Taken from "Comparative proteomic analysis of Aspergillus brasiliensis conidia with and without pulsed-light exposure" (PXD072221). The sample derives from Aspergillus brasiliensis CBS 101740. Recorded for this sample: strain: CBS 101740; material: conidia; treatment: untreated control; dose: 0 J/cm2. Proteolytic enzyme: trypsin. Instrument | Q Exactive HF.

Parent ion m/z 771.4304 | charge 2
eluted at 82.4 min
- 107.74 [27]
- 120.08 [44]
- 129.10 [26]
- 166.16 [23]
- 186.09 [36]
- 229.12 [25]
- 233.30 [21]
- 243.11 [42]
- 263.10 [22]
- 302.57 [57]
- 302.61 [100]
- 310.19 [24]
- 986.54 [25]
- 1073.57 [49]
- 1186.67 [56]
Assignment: GQGILSAADALVEGLK
Posterior probability: 90%
Lower-ranked matches: none found
Modifications: none | Molecular formula: C67H116N18O23 | Monoisotopic mass: 1540.8461 Da | Intensity explained: 40% | Bonds covered: 5 of 15 | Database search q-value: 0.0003 | Protein match: RNA helicase (ASPBRDRAFT_42964, A0A1L9UIZ0) | Protein positions: 100-115 | Protein's organism: Aspergillus brasiliensis | Precursor neutral mass: 1540.846 Da | Order not fixed by the main ion series: G1-Q2, A7-K16
Fragment matches:
- 107.74 [27] (?)
- 120.08 [44] (?)
- 129.10 [26] (y1-H2O)
- 166.16 [23] (?)
- 186.09 [36] (b2)
- 229.12 [25] (?)
- 233.30 [21] (?)
- 243.11 [42] (b3)
- 263.10 [22] (?)
- 302.57 [57] (?)
- 302.61 [100] (?)
- 310.19 [24] (?)
- 986.54 [25] (y10)
- 1073.57 [49] (y11)
- 1186.67 [56] (y12)